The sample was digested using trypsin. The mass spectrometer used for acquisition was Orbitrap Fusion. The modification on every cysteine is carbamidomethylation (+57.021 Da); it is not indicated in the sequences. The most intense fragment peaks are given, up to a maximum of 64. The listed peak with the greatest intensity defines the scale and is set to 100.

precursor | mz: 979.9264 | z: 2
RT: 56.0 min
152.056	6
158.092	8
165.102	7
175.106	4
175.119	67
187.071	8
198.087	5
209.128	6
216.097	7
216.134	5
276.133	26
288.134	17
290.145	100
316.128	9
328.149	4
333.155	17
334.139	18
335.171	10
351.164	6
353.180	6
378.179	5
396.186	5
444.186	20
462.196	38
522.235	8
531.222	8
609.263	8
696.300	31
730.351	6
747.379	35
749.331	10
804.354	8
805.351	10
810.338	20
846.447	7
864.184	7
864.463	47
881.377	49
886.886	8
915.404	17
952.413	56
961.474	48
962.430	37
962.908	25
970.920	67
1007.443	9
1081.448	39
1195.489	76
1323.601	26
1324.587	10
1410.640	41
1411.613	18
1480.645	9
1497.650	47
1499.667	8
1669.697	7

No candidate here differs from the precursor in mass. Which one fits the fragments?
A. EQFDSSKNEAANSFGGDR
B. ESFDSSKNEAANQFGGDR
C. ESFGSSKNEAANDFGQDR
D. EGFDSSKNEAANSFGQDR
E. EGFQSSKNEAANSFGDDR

Best fit: E

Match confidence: 99%
Assigned peaks: [(158.092, "y1-NH3"), (175.119, "y1"), (187.071, "b2"), (198.087, "int. QS-H2O"), (216.097, "int. QS"), (216.134, "int. SK"), (276.133, "int. FQ"), (290.145, "y2"), (316.128, "b3-H2O"), (333.155, "int. GFQ"), (334.139, "b3"), (444.186, "b4-H2O"), (462.196, "b4"), (531.222, "b5-H2O"), (609.263, "y5"), (696.300, "y6"), (749.331, "b14++"), (804.354, "y15-H2O++"), (810.338, "y7"), (881.377, "y8"), (886.886, "y16++"), (915.404, "y17++"), (952.413, "y9"), (970.920, "prec-H2O++"), (1007.443, "b9"), (1081.448, "y10"), (1195.489, "y11"), (1323.601, "y12"), (1410.640, "y13"), (1480.645, "b14-NH3"), (1497.650, "b14"), (1669.697, "b16")]